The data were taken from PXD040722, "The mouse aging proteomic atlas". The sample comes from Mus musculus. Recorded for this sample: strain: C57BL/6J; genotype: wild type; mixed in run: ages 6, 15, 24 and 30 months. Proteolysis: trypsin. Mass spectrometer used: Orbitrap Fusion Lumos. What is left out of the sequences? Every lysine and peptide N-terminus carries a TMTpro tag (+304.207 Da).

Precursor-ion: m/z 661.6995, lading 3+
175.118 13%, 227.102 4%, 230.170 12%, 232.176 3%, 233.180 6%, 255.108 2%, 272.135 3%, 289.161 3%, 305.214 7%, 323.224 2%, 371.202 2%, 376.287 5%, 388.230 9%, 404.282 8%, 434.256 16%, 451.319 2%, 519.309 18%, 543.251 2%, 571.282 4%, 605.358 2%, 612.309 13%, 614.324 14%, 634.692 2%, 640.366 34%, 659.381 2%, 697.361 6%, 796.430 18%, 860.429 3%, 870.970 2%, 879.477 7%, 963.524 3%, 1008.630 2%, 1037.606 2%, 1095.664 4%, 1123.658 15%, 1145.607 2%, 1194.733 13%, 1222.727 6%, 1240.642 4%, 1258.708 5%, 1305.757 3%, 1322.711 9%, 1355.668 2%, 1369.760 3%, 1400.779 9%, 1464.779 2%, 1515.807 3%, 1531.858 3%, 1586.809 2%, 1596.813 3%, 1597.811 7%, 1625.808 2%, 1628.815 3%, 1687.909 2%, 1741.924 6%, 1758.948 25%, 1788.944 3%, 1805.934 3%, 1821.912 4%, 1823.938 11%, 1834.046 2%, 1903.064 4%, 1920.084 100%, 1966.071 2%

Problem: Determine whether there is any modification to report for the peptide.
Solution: Yes, it bears oxidation on M7.

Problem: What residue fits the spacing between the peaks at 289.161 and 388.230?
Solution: The interval measures 99.069 and matches valine (V), residue mass 99.068.

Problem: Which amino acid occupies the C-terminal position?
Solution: Arginine, i.e. R.

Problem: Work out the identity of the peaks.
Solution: 640.37: parent-CH4SO(3+), 796.43: y7-CH4SO, 519.31: b2, 1123.66: b5, 614.32: y5, 175.12: y1, 1194.73: a6, 1400.78: y10-CH4SO, 388.23: y3, 404.28: b1, 305.21: tag ion, 697.36: y6-CH4SO, 1222.73: b6, 376.29: a1, 1095.66: a5, 272.14: y2-NH3, 1369.76: b7, 1515.81: y11-CH4SO, 1531.86: b9-CH4SO, 289.16: y2, 1305.76: b7-CH4SO, 860.43: y7, 605.36: internal DGK, 1464.78: y10, 371.20: y3-NH3, 1008.63: b4

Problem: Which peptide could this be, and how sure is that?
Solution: VDGKDVM(ox)PEVNR [0.99]

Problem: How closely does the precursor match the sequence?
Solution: The error is +0.7 ppm, given a calculated m/z of 661.6990.

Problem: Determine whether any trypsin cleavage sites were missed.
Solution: 1 skipped, after K4.

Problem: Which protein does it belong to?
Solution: Glucose-6-phosphate isomerase (Gpi, P06745), residues 113 to 124 (not unique: other genes encoding it, 1).

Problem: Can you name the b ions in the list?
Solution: b1, b2, b4, b5, b6 and b7.